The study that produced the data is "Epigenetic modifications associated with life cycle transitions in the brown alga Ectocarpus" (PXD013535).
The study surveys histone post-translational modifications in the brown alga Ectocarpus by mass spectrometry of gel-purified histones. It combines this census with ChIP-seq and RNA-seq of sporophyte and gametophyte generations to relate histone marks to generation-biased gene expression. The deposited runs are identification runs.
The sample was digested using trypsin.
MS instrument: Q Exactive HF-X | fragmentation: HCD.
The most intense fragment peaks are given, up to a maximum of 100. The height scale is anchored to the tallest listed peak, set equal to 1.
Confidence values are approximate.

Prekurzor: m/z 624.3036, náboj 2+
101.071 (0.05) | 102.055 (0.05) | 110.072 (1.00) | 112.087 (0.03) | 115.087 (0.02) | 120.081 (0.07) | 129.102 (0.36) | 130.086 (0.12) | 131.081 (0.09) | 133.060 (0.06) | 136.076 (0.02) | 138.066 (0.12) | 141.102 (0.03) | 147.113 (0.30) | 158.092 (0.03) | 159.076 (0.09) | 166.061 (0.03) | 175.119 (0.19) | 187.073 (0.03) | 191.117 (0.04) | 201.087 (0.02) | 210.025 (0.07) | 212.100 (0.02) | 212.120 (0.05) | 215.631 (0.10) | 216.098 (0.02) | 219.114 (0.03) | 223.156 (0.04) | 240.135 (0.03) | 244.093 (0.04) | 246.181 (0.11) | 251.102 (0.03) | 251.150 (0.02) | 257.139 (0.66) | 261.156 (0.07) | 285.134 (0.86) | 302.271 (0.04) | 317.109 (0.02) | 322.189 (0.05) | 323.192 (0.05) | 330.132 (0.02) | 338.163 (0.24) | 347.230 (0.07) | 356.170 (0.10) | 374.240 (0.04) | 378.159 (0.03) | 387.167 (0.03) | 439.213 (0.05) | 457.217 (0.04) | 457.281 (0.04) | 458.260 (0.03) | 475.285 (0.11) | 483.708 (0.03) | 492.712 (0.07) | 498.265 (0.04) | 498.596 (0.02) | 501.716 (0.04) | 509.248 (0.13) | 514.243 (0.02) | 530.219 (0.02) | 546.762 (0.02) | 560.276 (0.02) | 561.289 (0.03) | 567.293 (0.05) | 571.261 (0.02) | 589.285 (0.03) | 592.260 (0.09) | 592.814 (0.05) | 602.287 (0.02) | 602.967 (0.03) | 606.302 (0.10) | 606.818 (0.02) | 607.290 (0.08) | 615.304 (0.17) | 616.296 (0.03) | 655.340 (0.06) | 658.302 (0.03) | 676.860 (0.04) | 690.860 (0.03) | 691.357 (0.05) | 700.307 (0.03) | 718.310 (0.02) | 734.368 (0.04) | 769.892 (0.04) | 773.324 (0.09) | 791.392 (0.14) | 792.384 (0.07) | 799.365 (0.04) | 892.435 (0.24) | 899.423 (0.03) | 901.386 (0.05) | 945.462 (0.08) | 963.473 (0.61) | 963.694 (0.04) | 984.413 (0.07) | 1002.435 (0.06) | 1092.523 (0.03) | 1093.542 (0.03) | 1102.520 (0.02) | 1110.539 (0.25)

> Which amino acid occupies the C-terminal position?
K = lysine.

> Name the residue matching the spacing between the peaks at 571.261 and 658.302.
Delta = 87.041; match: serine (S) (residue mass 87.032).

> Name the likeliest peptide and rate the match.
#1 HFATGGSDQTVK (prob. 0.99)

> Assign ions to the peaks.
101.071 Imm-Q
110.072 Imm-H
120.081 Imm-F
129.102 y1-18
130.086 y1-17
131.081 internal TG-28
147.113 y1
159.076 internal TG
191.117 internal FA-28
216.098 internal TGG
219.114 internal FA
244.093 internal DQ
246.181 y2
257.139 a2
285.134 b2
317.109 internal GGSD
338.163 b3-18
347.230 y3
356.170 b3
378.159 b8-18^2
387.167 b8^2
439.213 b4-18
457.217 b4
457.281 y4-18
458.260 y4-17
475.285 y4
492.712 b10-18^2
501.716 b10^2
514.243 b5
546.762 y11-18^2
571.261 b6
615.304 precursor-18^2
658.302 b7
734.368 y7
773.324 b8
791.392 y8
892.435 y9
901.386 b9
945.462 y10-18
963.473 y10
984.413 b10-18
1002.435 b10
1092.523 y11-18
1110.539 y11

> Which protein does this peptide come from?
Uncharacterized protein (Esi_0076_0060, D8LSR1), residues 235 to 246.

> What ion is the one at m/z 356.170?
That peak, m/z 356.170, is b3: the first 3 residues (HFA), charge 1+.